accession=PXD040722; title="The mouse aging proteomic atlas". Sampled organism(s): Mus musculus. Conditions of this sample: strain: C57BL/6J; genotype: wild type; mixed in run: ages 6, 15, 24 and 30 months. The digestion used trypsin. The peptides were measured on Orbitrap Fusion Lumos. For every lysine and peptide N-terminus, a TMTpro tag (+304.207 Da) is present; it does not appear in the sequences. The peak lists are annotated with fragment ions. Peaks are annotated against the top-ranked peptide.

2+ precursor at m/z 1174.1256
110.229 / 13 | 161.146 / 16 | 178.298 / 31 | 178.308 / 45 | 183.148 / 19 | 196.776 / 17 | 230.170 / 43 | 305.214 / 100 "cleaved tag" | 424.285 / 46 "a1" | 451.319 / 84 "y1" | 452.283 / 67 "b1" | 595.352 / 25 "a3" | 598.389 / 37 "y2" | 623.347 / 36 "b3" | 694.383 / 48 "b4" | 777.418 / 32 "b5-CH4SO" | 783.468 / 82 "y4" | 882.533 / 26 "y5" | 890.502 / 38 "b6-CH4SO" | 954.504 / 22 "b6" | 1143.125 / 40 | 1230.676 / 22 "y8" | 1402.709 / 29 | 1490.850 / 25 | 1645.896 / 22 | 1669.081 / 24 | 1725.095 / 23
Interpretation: FGNAM(ox)LYGYQVGQFK
Estimated confidence: 99%
Could also be: none
PTMs: oxidation on M5
Precursor mass error: +1.7 ppm
Share of listed intensity explained: 66%
Species: Mus musculus
Precursor neutral mass: 2346.237 Da
Order not fixed by the main ion series: G2-N3, M5-L6, G8-Q10, G12-Q13